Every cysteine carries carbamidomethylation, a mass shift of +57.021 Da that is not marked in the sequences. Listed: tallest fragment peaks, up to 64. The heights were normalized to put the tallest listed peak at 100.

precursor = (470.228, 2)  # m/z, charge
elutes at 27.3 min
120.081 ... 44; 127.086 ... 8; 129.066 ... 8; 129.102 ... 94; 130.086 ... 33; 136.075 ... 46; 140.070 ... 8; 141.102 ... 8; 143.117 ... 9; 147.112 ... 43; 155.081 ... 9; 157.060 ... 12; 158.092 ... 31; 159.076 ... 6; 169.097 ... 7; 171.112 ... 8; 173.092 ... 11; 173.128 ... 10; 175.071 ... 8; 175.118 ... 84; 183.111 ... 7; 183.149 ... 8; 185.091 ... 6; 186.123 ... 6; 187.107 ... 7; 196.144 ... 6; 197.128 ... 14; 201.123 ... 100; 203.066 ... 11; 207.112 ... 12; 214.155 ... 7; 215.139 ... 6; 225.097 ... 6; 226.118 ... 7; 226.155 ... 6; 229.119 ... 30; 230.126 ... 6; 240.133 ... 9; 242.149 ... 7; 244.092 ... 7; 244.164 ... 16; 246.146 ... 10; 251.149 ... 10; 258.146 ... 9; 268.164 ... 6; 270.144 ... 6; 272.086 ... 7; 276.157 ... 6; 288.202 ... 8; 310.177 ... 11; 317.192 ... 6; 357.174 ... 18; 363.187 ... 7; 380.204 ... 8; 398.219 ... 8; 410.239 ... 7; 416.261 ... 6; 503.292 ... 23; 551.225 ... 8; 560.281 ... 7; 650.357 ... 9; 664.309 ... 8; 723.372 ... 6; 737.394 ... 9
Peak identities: y1 +R (175.118); y3 +AA (317.192); y4 +V (416.261); y5 +S (503.292); y6 +F (650.357); y7 +S (737.394); b2 +SD (203.066); y1-NH3 (158.092); b3-H2O (272.086); a2 (175.071); internal SVA-H2O (240.133); internal VAA (242.149); internal SVA (258.146); immonium F (120.081)
Leading candidate: SDSFSVAAR, firm
Mods: none; Chemical formula: C39H62N12O15; Explained intensity: 27%; Observed mass: 938.441 Da; Stretches of unproven order: S1-D2

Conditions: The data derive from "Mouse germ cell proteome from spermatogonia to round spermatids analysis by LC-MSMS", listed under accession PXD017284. The sample under study is from Mus musculus. Recorded for this sample: material: male germ cells; fraction: fraction 1. Enzyme used for proteolysis: trypsin. Instrument: Q Exactive HF; fragmentation: HCD.